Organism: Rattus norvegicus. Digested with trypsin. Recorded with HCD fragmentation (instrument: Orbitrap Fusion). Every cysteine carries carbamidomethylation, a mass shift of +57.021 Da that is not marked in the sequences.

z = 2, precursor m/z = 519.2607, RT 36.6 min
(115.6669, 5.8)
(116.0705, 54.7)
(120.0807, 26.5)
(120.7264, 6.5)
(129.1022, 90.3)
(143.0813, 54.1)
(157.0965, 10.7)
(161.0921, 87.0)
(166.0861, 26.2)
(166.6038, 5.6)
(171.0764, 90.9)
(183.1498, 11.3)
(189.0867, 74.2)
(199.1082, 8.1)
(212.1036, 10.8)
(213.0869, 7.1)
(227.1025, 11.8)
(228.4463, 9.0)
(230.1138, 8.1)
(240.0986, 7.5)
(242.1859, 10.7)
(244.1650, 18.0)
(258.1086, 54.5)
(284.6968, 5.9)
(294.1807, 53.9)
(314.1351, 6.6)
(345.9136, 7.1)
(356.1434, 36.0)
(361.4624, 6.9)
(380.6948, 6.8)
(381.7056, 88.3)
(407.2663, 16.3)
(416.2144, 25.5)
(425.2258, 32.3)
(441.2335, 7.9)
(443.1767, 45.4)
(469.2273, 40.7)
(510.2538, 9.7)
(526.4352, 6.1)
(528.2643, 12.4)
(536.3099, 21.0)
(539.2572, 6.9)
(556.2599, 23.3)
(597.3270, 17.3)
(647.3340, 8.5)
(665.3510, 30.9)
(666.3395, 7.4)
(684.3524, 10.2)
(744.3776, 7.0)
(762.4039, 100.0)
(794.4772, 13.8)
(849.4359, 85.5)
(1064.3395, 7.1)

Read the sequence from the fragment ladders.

The precursor's neutral mass is 1036.507 Da, given m/z 519.2607 and charge 2+.

Here is the y series, read from the C-terminus and starting from water plus a proton (19.018):
y1 166.0861: +147.0683 = F
y2 294.1807: +128.0946 = K
y3 407.2663: +113.0856 = L/I
y4 536.3099: +129.0436 = E
y5 665.3510: +129.0411 = E
y6 762.4039: +97.0529 = P
y7 849.4359: +87.0320 = S
From the final y ion to the full peptide (MH+): 188.08 = tentatively G + M, or S + T, order unknown

Reading, N- to C-terminus: (188.08 Da)SPEELKF (unresolved stretches are given as masses). Any L could be I.

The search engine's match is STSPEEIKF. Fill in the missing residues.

Gap 188.08 -> ST (188.080)
Whole peptide: calculated 1036.508 Da, measured 1036.507.

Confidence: 99%
Fragment annotation: 120.0807 is Imm-F, 161.0921 is a2, 166.0861 is y1, 171.0764 is b2-18, 189.0867 is b2, 199.1082 is int PE-28, 227.1025 is int PE, 242.1859 is int IK, 258.1086 is b3-18, 294.1807 is y2, 314.1351 is int SPE, 356.1434 is int PEE, 381.7056 is y6^2, 407.2663 is y3, 416.2144 is y7-18^2, 425.2258 is y7^2, 443.1767 is int SPEE, 469.2273 is int PEEI, 510.2538 is prec-18^2, 536.3099 is y4, 597.3270 is int PEEIK, 647.3340 is y5-18, 665.3510 is y5, 762.4039 is y6, 849.4359 is y7